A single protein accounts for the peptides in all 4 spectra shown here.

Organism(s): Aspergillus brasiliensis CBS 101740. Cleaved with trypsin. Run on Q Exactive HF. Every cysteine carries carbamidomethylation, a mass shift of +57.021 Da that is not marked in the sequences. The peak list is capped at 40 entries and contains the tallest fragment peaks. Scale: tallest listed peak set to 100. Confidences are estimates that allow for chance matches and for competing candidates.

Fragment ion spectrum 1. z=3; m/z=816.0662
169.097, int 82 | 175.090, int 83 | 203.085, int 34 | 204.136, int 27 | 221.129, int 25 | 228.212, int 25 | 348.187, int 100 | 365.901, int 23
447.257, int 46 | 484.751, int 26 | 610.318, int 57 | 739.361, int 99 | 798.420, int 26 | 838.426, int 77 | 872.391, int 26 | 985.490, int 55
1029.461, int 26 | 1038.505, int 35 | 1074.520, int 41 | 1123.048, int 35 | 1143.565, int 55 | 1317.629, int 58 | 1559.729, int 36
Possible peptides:
- MAPASEATKLESSGTFVEYVGSGK (confidence 0.99)
Fragment matches:
169.097, int 82 [AP internal] | 175.090, int 83 [a2] | 203.085, int 34 [b2] | 204.136, int 27 [y2] | 221.129, int 25 [unassigned] | 228.212, int 25 [unassigned] | 348.187, int 100 [y4] | 365.901, int 23 [unassigned]
447.257, int 46 [y5] | 484.751, int 26 [unassigned] | 610.318, int 57 [y6] | 739.361, int 99 [y7] | 798.420, int 26 [unassigned] | 838.426, int 77 [y8] | 872.391, int 26 [unassigned] | 985.490, int 55 [y9]
1029.461, int 26 [unassigned] | 1038.505, int 35 [y20^2+] | 1074.520, int 41 [unassigned] | 1123.048, int 35 [unassigned] | 1143.565, int 55 [y11] | 1317.629, int 58 [y13] | 1559.729, int 36 [y15]

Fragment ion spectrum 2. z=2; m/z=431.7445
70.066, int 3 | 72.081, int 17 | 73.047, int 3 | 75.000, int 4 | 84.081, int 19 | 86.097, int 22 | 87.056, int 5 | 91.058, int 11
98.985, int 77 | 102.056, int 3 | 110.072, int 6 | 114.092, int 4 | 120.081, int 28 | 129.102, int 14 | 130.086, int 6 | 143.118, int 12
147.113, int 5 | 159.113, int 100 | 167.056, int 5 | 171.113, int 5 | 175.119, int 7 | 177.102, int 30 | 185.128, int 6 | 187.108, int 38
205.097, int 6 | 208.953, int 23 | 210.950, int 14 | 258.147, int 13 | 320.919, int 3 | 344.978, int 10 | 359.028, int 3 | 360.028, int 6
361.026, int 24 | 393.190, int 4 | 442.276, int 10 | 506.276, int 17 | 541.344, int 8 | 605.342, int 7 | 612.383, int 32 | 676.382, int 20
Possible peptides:
- SVAVLM[Oxidation]AR (confidence 0.99)
Fragment matches:
70.066, int 3 [unassigned] | 72.081, int 17 [imm. V] | 73.047, int 3 [unassigned] | 75.000, int 4 [unassigned] | 84.081, int 19 [unassigned] | 86.097, int 22 [imm. L/I] | 87.056, int 5 [unassigned] | 91.058, int 11 [unassigned]
98.985, int 77 [unassigned] | 102.056, int 3 [unassigned] | 110.072, int 6 [unassigned] | 114.092, int 4 [unassigned] | 120.081, int 28 [unassigned] | 129.102, int 14 [unassigned] | 130.086, int 6 [unassigned] | 143.118, int 12 [unassigned]
147.113, int 5 [unassigned] | 159.113, int 100 [a2] | 167.056, int 5 [unassigned] | 171.113, int 5 [unassigned] | 175.119, int 7 [y1] | 177.102, int 30 [unassigned] | 185.128, int 6 [unassigned] | 187.108, int 38 [b2]
205.097, int 6 [unassigned] | 208.953, int 23 [unassigned] | 210.950, int 14 [unassigned] | 258.147, int 13 [b3] | 320.919, int 3 [unassigned] | 344.978, int 10 [unassigned] | 359.028, int 3 [unassigned] | 360.028, int 6 [unassigned]
361.026, int 24 [unassigned] | 393.190, int 4 [y3] | 442.276, int 10 [y4-CH4SO] | 506.276, int 17 [y4] | 541.344, int 8 [y5-CH4SO] | 605.342, int 7 [y5] | 612.383, int 32 [y6-CH4SO] | 676.382, int 20 [y6]

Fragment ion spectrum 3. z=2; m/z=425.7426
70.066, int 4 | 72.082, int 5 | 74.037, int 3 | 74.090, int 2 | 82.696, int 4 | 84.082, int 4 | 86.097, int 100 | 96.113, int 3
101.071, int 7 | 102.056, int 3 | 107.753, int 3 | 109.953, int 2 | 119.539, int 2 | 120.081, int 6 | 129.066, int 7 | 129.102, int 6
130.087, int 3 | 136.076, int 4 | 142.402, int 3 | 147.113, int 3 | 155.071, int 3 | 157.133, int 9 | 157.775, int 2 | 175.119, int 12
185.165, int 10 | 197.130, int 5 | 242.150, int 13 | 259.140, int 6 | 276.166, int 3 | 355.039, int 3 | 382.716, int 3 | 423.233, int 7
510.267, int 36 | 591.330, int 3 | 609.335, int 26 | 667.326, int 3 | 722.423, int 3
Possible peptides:
- GAIVSFTR (confidence 0.99)
Fragment matches:
70.066, int 4 [unassigned] | 72.082, int 5 [imm. V] | 74.037, int 3 [unassigned] | 74.090, int 2 [unassigned] | 82.696, int 4 [unassigned] | 84.082, int 4 [unassigned] | 86.097, int 100 [imm. L/I] | 96.113, int 3 [unassigned]
101.071, int 7 [a2] | 102.056, int 3 [unassigned] | 107.753, int 3 [unassigned] | 109.953, int 2 [unassigned] | 119.539, int 2 [unassigned] | 120.081, int 6 [imm. F] | 129.066, int 7 [b2] | 129.102, int 6 [unassigned]
130.087, int 3 [unassigned] | 136.076, int 4 [unassigned] | 142.402, int 3 [unassigned] | 147.113, int 3 [unassigned] | 155.071, int 3 [unassigned] | 157.133, int 9 [unassigned] | 157.775, int 2 [unassigned] | 175.119, int 12 [y1]
185.165, int 10 [unassigned] | 197.130, int 5 [unassigned] | 242.150, int 13 [b3] | 259.140, int 6 [y2-NH3] | 276.166, int 3 [y2] | 355.039, int 3 [unassigned] | 382.716, int 3 [unassigned] | 423.233, int 7 [y3]
510.267, int 36 [y4] | 591.330, int 3 [y5-H2O] | 609.335, int 26 [y5] | 667.326, int 3 [unassigned] | 722.423, int 3 [y6]

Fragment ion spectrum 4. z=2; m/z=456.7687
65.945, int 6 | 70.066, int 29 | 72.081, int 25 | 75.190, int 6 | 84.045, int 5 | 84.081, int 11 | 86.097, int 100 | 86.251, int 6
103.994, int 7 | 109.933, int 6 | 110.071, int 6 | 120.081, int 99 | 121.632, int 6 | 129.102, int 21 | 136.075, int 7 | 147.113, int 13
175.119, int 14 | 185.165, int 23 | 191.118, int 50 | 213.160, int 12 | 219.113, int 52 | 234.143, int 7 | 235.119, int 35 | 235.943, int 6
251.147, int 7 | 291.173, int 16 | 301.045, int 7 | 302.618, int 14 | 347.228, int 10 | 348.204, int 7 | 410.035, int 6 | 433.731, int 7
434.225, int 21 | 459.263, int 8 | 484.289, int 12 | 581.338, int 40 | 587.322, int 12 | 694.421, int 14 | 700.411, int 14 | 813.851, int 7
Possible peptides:
- FALPHLSK (confidence 0.99)
Fragment matches:
65.945, int 6 [unassigned] | 70.066, int 29 [imm. P] | 72.081, int 25 [unassigned] | 75.190, int 6 [unassigned] | 84.045, int 5 [unassigned] | 84.081, int 11 [imm. K-NH3] | 86.097, int 100 [imm. L/I] | 86.251, int 6 [unassigned]
103.994, int 7 [unassigned] | 109.933, int 6 [unassigned] | 110.071, int 6 [imm. H] | 120.081, int 99 [imm. F] | 121.632, int 6 [unassigned] | 129.102, int 21 [y1-H2O] | 136.075, int 7 [unassigned] | 147.113, int 13 [y1]
175.119, int 14 [unassigned] | 185.165, int 23 [unassigned] | 191.118, int 50 [a2] | 213.160, int 12 [unassigned] | 219.113, int 52 [b2] | 234.143, int 7 [y2] | 235.119, int 35 [PH internal] | 235.943, int 6 [unassigned]
251.147, int 7 [unassigned] | 291.173, int 16 [y5^2+] | 301.045, int 7 [unassigned] | 302.618, int 14 [unassigned] | 347.228, int 10 [y3] | 348.204, int 7 [LPH internal] | 410.035, int 6 [unassigned] | 433.731, int 7 [unassigned]
434.225, int 21 [unassigned] | 459.263, int 8 [unassigned] | 484.289, int 12 [y4] | 581.338, int 40 [y5] | 587.322, int 12 [unassigned] | 694.421, int 14 [y6] | 700.411, int 14 [unassigned] | 813.851, int 7 [unassigned]

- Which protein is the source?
  Oxidoreductase (ASPBRDRAFT_176417, A0A1L9UMG6).

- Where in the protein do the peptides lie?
  MAPASEATKLESSGTFVEYVGSGK (29-52), SVAVLMAR (70-77), FALPHLSK (176-183), GAIVSFTR (210-217).

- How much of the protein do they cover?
  Sequence coverage: 48/297 residues, 16%.